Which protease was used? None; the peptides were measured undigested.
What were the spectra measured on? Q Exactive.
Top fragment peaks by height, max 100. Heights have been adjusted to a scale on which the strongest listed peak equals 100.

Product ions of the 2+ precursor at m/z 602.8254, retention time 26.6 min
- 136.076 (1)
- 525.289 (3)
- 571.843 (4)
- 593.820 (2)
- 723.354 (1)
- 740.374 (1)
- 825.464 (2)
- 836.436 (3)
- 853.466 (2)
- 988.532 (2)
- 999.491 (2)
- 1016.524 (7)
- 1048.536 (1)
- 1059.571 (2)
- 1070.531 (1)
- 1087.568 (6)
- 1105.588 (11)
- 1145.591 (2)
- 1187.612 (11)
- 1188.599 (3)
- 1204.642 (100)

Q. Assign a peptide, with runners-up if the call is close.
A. RPRDSQLYAV 0.99

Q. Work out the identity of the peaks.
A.
Y immonium 136.08
b4 525.29
prec-H2O^2+ 593.82
b6-NH3 723.35
b6 740.37
a7 825.46
b7-NH3 836.44
b7 853.47
a8 988.53
b8-NH3 999.49
b8 1016.52
y9 1048.54
a9 1059.57
b9-NH3 1070.53
b9 1087.57
prec 1204.64

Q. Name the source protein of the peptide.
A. Small ribosomal subunit protein mS34 (MRPS34, P82930), residues 27 to 36.

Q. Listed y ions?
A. y9.